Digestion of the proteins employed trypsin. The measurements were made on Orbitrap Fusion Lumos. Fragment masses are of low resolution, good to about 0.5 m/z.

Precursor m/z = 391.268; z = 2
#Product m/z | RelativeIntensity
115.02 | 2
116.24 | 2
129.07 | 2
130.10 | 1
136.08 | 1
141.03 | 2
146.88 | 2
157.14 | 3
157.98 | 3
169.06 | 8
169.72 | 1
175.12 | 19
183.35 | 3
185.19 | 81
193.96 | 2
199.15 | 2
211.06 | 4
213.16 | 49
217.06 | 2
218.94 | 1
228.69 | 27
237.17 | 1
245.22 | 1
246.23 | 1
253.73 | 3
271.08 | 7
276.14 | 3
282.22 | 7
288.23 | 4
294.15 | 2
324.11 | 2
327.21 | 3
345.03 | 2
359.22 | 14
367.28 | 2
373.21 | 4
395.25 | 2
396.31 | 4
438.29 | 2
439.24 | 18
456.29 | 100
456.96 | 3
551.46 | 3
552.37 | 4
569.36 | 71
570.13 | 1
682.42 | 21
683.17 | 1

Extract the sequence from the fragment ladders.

The precursor ion (m/z 391.268, charge 2+) has a neutral mass of 780.521 Da.

y-ion series, C-terminus onward, starting at 19.018 (water plus a proton):
y1 175.12: +156.10 = R
y2 288.23: +113.11 = L/I
y3 359.22: +70.99 = A
y4 456.29: +97.07 = P
y5 569.36: +113.07 = L/I
Last y -> MH+ (whole peptide): 212.17 = a mass that would fit D + P, or L/I + V

Partial sequence: <gap 212.17>LPALR. Read L as L or I.

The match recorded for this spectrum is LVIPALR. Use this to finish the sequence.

LV accounts for the 212.17 gap (calc. 212.152).
Its calculated mass is 780.522 Da, and the precursor gives 780.521.

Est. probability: 98%
Peak assignments:
- 157.14: y1-H2O
- 175.12: y1
- 185.19: a2
- 213.16: b2
- 228.69: y4++
- 271.08: y2-NH3
- 288.23: y2
- 359.22: y3
- 395.25: a4
- 439.24: y4-NH3
- 456.29: y4
- 551.46: y5-H2O
- 552.37: y5-NH3
- 569.36: y5